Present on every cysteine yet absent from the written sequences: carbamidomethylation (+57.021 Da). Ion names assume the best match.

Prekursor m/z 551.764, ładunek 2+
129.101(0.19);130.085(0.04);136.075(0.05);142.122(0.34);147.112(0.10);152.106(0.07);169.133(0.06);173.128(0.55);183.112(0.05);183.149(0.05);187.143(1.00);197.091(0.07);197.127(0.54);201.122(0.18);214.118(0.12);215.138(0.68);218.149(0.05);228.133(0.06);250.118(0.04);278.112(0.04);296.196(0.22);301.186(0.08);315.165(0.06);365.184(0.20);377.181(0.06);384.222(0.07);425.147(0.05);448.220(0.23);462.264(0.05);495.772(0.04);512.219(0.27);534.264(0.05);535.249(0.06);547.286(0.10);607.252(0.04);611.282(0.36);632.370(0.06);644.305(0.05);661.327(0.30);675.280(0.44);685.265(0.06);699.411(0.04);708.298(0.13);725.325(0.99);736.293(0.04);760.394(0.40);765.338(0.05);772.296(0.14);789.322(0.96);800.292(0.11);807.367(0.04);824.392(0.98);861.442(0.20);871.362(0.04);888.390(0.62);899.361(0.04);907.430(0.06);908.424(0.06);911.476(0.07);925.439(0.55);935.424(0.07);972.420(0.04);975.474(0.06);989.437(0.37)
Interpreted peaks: y1 147.11; y2 218.15; y3 365.18; y4 512.22; y5 675.28; y6 789.32; y7 888.39; y8 989.44; b2 215.14; y1-18 129.10; y1-17 130.09; y2-17 201.12; y3-64 301.19; y4-64 448.22; y5-64 611.28; y6-64 725.33; y6-17 772.30; y7-64 824.39; y7-17 871.36; y8-64 925.44; y8-17 972.42; b2-18 197.13; b3-18 296.20; a2 187.14; int. VN 214.12; int. NY-28 250.12; int. NY 278.11; int. TVN 315.17; int. VNY 377.18; int. NYM[Oxidation] 425.15; imm(Y) 136.08
ID: ITVNYM[Oxidation]M[Oxidation]AK
Assignment confidence: confident, 99%
PTMs: oxidation on M6 and oxidation on M7
Theoretical neutral mass: 1101.5199 Da
Share of listed intensity explained: 73%
Bonds covered: 8 of 8
Protein match: Tyrosine--tRNA ligase (tyrS, A5FMI1)
Protein positions: 143-151
Protein's organism: Flavobacterium johnsoniae
Precursor neutral mass: 1101.513 Da

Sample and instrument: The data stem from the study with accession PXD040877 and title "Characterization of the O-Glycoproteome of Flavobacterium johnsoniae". Organism: Flavobacterium johnsoniae UW101. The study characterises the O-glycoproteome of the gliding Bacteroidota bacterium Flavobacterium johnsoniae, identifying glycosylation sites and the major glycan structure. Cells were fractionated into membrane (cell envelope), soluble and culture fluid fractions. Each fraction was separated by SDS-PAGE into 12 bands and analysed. Digestion enzyme: trypsin. The measurements were made on Orbitrap Fusion Lumos.